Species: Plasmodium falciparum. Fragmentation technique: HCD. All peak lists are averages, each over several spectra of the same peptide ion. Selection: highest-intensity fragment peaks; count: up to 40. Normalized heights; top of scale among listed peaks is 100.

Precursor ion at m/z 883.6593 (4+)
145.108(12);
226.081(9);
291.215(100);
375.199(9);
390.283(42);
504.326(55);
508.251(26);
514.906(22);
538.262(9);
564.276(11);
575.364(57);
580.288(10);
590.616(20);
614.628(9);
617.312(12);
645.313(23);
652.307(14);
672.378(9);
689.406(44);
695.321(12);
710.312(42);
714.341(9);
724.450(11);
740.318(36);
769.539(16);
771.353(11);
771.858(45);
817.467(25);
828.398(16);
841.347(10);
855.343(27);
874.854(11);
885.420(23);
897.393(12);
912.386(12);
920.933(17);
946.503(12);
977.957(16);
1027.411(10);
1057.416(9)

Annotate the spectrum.
y1 291.215, y4 575.364, y3 504.326, b10 2+ 771.858, y5 689.406, y2 390.283, b3 508.251, y6 817.467, b4 645.313, b12 2+ 885.420, b10 3+ 514.906, b12 3+ 590.616, b13 2+ 920.933, b14 2+ 977.957, b11 2+ 828.398, b14 3+ 652.307, b15 3+ 695.321, cleaved tag 145.108, b6 897.393, y7 946.503, a4 617.312, b17 3+ 771.353, b9 2+ 714.341, y5-NH3 672.378

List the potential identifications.
(itraq4)-AYEHHDK(itraq4)EEDINANENNNC(cam)EQNANVK(itraq4), probability 0.99